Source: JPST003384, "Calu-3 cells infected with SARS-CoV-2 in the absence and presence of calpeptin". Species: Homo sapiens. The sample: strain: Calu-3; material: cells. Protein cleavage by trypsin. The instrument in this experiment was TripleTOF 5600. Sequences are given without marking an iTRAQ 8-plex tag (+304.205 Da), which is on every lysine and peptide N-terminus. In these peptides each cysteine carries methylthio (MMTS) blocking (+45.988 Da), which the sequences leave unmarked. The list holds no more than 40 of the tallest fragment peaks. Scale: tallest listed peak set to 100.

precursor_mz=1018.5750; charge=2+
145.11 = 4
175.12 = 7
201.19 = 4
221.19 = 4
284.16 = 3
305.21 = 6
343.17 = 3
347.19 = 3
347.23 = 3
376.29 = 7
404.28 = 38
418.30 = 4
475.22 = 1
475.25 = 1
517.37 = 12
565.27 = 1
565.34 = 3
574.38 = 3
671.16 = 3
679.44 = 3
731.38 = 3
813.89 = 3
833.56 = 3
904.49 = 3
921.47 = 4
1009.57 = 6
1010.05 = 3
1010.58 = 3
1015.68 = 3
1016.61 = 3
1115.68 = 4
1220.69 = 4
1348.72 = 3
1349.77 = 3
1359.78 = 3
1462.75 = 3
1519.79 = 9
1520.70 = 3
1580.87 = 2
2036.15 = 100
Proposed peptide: VIGNQSLVNELAFTAR
Probability correct: 0.99
Close rivals: none found
Chemical formula: C83[13C]7H150N25[15N]O27
Precursor error: -0.7 ppm
Bonds covered: 8 of 15
Source protein: Delta(3,5)-Delta(2,4)-dienoyl-CoA isomerase, mitochondrial (ECH1, Q13011)
Protein positions: 215-230
Measured neutral mass: 2035.135 Da
Stretches of unproven order: S6-L7, N9-A15
Ion assignments: y1 (175.12), tag ion (305.21), a1 (376.29), b1 (404.28), b2 (517.37), y8 (921.47), p-H2O^2 (1009.57), p-NH3^2 (1010.05), b7 (1016.61), b8 (1115.68), y11 (1220.69), y12 (1348.72), y13 (1462.75), y14 (1519.79), p (2036.15)